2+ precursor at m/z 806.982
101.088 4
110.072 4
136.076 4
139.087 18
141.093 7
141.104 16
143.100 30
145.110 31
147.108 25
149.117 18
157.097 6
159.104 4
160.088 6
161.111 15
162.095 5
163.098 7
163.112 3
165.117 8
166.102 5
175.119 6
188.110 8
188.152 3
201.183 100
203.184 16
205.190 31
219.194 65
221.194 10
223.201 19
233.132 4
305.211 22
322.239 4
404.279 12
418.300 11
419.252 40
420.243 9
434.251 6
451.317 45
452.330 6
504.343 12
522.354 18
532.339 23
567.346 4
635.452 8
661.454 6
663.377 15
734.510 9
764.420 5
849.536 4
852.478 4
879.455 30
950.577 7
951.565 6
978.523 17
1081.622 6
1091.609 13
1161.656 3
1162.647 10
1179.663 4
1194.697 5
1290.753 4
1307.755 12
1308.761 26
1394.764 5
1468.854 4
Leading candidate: [+304.2054]-NLMTDVLAK[+304.2054] - near certain
Modified residues: an iTRAQ 8-plex tag on the N-terminus and an iTRAQ 8-plex tag on K9
Formula: C57[13C]14H125N17[15N]2O20S
Theoretical neutral mass: 1611.9479 Da
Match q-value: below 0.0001
Protein match: Receptor expression-enhancing protein (A0A3Q1EK93)
Taxon: Acanthochromis polyacanthus
Order taken from the database: none
Fragment annotation: 305.211 = cleaved tag, 419.252 = b1, 451.317 = y1, 504.343 = a2, 522.354 = y2, 532.339 = b2, 663.377 = b3, 734.510 = y4, 764.420 = b4, 849.536 = y5, 879.455 = b5, 950.577 = y6, 978.523 = b6, 1081.622 = y7, 1091.609 = b7, 1162.647 = b8, 1194.697 = y8

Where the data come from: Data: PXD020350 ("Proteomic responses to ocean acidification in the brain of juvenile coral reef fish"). Organism(s): Acanthochromis polyacanthus. Sample conditions: material: whole brain; time: juvenile, 5 weeks old; extract: protein, tryptic peptides, SCX fractionated; mixed channels: control and elevated CO2 (short-term, long-term, inter-generational) for sensitive and tolerant parental phenotypes. The proteins had been digested by trypsin. For these measurements the instrument was Q Exactive HF.